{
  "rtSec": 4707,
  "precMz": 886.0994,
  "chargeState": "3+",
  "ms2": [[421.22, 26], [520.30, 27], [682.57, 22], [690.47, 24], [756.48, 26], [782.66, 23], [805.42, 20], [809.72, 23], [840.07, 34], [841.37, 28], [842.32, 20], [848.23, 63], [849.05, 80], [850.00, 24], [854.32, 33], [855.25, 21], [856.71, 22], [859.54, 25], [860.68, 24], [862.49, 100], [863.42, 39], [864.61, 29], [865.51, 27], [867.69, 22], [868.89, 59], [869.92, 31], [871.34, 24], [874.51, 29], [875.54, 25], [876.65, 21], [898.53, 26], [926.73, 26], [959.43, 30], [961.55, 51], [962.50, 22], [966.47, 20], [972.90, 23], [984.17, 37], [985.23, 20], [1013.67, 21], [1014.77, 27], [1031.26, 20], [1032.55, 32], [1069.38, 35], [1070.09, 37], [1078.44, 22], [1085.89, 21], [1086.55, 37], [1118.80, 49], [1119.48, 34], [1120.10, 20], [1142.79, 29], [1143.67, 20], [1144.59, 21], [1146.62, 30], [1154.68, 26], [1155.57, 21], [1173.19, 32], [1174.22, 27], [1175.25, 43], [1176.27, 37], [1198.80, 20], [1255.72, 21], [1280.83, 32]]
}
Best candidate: unassigned

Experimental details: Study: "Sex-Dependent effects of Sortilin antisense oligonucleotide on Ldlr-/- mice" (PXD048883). The sample derives from Mus musculus. The sample: material: aortic arch; genotype: Ldlr knockout; medium: high-fat diet; time: 15 weeks of treatment; treatment: control antisense oligonucleotide (ASO-CT). Digestion: trypsin. For these measurements the instrument was Orbitrap Fusion Lumos and fragmentation was done by CID. Low-resolution MS/MS; allow 0.5 m/z on fragment masses.